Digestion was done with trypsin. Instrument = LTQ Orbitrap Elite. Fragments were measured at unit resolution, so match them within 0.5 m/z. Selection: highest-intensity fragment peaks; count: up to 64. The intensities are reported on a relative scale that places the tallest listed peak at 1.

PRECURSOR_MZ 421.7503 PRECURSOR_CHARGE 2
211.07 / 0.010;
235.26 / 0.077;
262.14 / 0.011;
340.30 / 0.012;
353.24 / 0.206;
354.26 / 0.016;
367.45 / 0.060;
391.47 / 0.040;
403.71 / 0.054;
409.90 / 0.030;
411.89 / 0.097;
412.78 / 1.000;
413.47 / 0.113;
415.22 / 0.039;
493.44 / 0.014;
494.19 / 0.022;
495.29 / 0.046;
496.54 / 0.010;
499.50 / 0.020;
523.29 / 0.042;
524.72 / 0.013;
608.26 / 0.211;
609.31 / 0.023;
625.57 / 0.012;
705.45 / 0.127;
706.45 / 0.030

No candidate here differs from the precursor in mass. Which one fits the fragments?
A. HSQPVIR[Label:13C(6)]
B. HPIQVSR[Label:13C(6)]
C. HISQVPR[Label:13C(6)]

Selected: B, HPIQVSR[Label:13C(6)].

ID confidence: almost certain
Fragment assignments: p-H2O++ 412.78, y5 608.26, y6++ 353.24, y6 705.45, b2 235.26, y3 367.45, y4 495.29, y6 iso1 706.45, y5 iso1 609.31